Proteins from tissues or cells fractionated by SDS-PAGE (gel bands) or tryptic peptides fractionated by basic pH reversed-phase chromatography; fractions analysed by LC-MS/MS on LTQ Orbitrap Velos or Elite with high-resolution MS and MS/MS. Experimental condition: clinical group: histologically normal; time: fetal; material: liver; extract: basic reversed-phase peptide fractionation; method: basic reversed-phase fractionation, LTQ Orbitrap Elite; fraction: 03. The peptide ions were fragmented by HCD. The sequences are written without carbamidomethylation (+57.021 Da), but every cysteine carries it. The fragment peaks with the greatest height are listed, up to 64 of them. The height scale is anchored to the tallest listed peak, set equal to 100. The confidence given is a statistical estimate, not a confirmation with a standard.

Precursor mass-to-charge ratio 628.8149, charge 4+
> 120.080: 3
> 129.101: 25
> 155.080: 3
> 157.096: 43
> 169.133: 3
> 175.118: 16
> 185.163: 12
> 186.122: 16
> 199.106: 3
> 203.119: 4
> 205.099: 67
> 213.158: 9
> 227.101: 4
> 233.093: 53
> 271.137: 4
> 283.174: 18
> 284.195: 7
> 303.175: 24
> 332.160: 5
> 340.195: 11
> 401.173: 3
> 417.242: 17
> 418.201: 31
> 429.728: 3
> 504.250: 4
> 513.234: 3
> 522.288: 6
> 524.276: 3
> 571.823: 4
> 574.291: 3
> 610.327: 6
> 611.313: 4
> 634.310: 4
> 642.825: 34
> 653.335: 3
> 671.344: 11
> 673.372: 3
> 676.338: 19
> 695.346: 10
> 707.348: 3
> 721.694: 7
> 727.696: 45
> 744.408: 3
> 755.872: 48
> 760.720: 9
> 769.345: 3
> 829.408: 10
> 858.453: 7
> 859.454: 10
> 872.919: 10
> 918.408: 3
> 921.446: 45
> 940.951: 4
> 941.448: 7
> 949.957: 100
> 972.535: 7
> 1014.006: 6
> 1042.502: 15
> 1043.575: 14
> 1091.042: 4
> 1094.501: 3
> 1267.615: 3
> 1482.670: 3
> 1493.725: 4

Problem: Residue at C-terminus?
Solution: It is arginine (R).

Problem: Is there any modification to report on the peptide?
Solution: Modifications to report: none.

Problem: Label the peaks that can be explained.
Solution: 949.957: y16++; 205.099: a2+; 233.093: b2+; 755.872: y12++; 921.446: y15++; 727.696: y19+++; 642.825: y10++; 676.338: y17+++; 283.174: int. PGK; 417.242: y3+; 186.122: int. GK; 175.118: y1+; 340.195: int. PGKG; 671.344: b7+; 695.346: y18+++; 829.408: y13++; 872.919: y14++; 760.720: y20+++; 941.448: y16-NH3++; 1014.006: y17++; 332.160: b3+; 504.250: y12+++; 1091.042: y19++; 940.951: y16-H2O++; 634.310: y10-NH3++; 227.101: int. PE; 155.080: int. PG; 199.106: int. PE-CO; 120.080: Imm-F; 653.335: b7-H2O+; 707.348: y11++; 918.408: y7+; 524.276: int. PGKGPS; 1267.615: y10-NH3+

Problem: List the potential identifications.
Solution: TMVPGKGPSFPEPLREEQDLER
ID confidence: 99%

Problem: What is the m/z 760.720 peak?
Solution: The ion y20+++ gives the peak at m/z 760.720; it corresponds to the last 20 residues (VPGKGPSFPEPLREEQDLER), charge 3+.

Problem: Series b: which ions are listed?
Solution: b2, b3 and b7.

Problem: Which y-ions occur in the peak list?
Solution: y1, y3, y7, y10, y11, y12, y13, y14, y15, y16, y17, y18, y19 and y20.